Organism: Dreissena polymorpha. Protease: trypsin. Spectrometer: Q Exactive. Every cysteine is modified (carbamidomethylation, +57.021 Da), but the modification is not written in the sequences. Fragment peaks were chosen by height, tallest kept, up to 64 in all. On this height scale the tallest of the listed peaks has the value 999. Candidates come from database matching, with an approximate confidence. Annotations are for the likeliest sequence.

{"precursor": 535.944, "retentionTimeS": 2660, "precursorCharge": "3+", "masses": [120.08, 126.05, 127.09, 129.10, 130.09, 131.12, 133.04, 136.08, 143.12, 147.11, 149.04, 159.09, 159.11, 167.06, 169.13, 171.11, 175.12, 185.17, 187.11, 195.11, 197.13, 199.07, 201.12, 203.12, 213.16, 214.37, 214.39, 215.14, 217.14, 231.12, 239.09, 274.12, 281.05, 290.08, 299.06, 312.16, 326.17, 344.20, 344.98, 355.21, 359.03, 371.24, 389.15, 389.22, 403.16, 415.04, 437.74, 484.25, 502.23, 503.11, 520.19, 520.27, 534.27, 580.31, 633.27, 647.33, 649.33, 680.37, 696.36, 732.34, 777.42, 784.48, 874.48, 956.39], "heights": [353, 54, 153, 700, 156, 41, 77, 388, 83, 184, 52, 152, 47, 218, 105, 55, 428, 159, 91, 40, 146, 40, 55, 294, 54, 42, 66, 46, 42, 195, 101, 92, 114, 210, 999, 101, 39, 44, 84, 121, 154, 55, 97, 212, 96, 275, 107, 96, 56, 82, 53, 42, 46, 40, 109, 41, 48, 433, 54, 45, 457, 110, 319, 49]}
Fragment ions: y1 = 147.11, y3 = 355.21, y4 = 484.25, y6 = 680.37, y7 = 777.42, y7++ = 389.22, y8 = 874.48, y8++ = 437.74, b2 = 231.12, b3 = 344.20, b5 = 633.27, b6 = 732.34, y1-H2O = 129.10, y1-NH3 = 130.09, y2-NH3 = 201.12, a2 = 203.12, int EVP = 326.17, int CEV = 389.15, int ICE = 403.16, int VICE = 502.23, int PPPVE = 520.27, immonium C(cam) = 133.04
Possible sequences:
1) MVICEVPPPVEHAK 0.99
Mods: only the fixed ones
Molecular formula: C71H116N18O20S2
Intensity explained: 41%
Bonds covered: 9 of 13
From protein: Sushi, von Willebrand factor type A, EGF and pentraxin domain-containing protein 1 (DPMN_082738, A0A9D3Y9T2)
Protein positions: 2962-2975
Organism: Dreissena polymorpha
Observed mass: 1604.810 Da